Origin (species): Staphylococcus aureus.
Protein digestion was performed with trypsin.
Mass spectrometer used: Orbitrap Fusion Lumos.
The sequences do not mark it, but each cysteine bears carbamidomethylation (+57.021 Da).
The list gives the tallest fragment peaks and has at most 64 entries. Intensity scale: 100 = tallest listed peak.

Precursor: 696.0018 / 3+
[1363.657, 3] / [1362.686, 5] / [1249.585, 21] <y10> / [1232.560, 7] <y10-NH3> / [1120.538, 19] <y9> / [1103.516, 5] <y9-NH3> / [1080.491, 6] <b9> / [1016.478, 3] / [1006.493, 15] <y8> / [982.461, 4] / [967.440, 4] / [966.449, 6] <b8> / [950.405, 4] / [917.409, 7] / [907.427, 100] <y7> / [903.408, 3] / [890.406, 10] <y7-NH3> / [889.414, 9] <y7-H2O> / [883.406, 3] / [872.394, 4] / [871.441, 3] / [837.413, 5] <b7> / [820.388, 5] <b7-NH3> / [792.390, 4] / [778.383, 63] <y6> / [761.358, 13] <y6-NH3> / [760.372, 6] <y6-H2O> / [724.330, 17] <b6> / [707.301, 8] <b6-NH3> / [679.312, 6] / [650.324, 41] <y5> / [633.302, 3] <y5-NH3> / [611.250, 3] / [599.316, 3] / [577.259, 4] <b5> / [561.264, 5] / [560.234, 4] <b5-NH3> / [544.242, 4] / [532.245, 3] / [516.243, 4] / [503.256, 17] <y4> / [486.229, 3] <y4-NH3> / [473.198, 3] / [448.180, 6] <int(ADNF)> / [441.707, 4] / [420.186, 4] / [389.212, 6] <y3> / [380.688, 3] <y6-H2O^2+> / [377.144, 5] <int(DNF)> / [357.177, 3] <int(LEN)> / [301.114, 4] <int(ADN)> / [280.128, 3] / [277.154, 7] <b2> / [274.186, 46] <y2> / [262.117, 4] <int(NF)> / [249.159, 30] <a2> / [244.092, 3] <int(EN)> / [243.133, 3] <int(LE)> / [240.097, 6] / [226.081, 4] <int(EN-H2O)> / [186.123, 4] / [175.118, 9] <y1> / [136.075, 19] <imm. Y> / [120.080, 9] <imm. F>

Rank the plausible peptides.
YIADNFLENVEQFNDVR - almost certain

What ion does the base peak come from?
Identity of m/z 907.427: y7 - the last 7 residues (EQFNDVR), charge 1+.